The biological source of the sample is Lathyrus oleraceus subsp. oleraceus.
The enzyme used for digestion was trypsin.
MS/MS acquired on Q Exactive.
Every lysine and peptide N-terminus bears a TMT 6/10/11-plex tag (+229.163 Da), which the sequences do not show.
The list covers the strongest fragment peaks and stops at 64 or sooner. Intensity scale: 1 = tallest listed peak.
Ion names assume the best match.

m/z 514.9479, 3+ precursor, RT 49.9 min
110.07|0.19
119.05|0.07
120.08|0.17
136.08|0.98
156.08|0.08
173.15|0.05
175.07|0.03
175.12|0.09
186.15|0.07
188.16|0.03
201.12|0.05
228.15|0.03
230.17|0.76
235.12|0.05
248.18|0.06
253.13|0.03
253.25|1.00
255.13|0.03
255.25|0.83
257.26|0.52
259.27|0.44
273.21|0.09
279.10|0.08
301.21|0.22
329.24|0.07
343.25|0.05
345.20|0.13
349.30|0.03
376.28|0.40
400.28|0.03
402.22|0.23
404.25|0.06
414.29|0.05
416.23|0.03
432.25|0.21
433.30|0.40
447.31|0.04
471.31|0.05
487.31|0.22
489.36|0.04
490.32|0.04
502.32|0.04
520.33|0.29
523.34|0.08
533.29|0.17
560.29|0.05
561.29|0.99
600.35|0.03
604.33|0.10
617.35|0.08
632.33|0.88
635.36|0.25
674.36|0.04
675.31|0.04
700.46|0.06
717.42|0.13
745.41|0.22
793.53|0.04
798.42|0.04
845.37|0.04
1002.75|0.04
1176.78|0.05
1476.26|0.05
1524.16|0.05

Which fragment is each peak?
imm(Y) 136.08, cleaved tag 230.17, a_1 273.21, internal YD 279.10, b_1 301.21, y_1 376.28, a_2 404.25, b_2 432.25, y_2 433.30, y_3-H2O 502.32, y_3 520.33, a_3 533.29, b_3 561.29, a_4 604.33, y_4-H2O 617.35, b_4 632.33, y_4 635.36, a_5 717.42, b_5 745.41, y_5 798.42

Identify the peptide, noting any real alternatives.
AMEALYDSGK, 0.99

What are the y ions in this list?
y1, y2, y3, y4 and y5.

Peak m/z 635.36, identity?
The ion observed at m/z 635.36 is y_4. It represents the last 4 residues (DSGK), charge 1+.

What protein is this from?
NADPH-dependent aldo-keto reductase (KIW84_077016, A0A9D5A1X3, Pisum sativum), residues 171 to 180 (not unique: other genes encoding it, 2).